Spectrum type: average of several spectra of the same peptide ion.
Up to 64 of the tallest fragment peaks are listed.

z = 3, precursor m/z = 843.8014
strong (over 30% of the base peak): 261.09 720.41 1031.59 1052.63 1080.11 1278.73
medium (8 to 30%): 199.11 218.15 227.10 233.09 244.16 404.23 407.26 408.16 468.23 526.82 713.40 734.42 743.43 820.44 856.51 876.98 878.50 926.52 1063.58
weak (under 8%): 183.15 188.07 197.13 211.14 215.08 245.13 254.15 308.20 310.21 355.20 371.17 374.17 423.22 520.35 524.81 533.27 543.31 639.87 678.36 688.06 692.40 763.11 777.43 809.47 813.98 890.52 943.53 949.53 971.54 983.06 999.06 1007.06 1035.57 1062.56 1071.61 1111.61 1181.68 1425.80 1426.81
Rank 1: C(pyrocam)VKPPIVIGDISRPAPITVEWAK (firm)
Modified residues: cyclised carbamidomethylation on C1 | Calculated monoisotopic mass: 2528.3825 Da | Matched intensity: 56% | Bonds covered: 14 of 22 | Protein: 5-methyltetrahydropteroyltriglutamate--homocysteine methyltransferase (metE, P25665) | Position in protein: 516-538 | Taxon: Escherichia coli | Order not shown by the fragments: C1-V2, G9-D10, I11-R13, P14-A15, P16-T18, A22-K23
Peaks accounted for:
218.15	y2
404.23	y3
533.27	y4
943.53	y8
1111.61	y10
734.42	y13 2+
820.44	y15 2+
876.98	y16 2+
926.52	y17 2+
983.06	y18 2+
1031.59	y19 2+
1080.11	y20 2+
720.41	y20 3+
763.11	y21 3+
371.17	b3
468.23	b4
678.36	b6
777.43	b7
890.52	b8
1062.56	b10
949.53	b18 2+
999.06	b19 2+
1063.58	b20 2+
1071.61	y20-NH3 2+
215.08	a2
308.20	PPI internal
310.21	PIV internal
407.26	PPIV internal
520.35	PPIVI internal

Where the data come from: Taxonomy: Escherichia coli. Fragmentation method: HCD.